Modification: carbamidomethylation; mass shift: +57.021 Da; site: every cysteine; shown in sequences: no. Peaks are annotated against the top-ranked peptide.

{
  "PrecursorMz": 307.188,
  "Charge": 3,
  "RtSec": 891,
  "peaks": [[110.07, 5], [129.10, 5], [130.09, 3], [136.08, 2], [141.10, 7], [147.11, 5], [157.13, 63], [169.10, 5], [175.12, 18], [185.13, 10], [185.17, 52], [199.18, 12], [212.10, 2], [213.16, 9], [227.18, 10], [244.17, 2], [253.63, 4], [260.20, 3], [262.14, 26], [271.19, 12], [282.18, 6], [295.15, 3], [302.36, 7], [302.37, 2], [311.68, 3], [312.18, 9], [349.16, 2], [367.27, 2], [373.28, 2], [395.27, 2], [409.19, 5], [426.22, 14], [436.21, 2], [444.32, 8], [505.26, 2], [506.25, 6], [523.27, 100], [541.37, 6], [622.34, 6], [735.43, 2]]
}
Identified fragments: 175.12 [y1 +R] | 312.18 [y2 +H] | 426.22 [y3 +N] | 523.27 [y4 +P] | 262.14 [y4(2+)] | 622.34 [y5 +V] | 311.68 [y5(2+)] | 735.43 [y6 +L] | 185.13 [b2 +AL] | 295.15 [y2-NH3] | 409.19 [y3-NH3] | 505.26 [y4-H2O] | 506.25 [y4-NH3] | 253.63 [y4-NH3(2+)] | 157.13 [a2] | 185.17 [internal-LV-CO] | 199.18 [internal-LL-CO] | 212.10 [internal-PN] | 213.16 [internal-LV] | 227.18 [internal-LL] | 349.16 [internal-PNH] | 110.07 [Imm-H]
Likeliest peptide: ALLVPNHR
Estimated confidence: 0.99
Modifications: none; Formula: C41H70N14O10; Matched intensity: 82%; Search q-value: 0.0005; From protein: Uncharacterized protein (Q9RDY7); Termini: one end was not made by the enzyme

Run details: Sampled organism(s): Legionella pneumophila. Protease used: trypsin. Instrument: Q Exactive (fragmentation by HCD).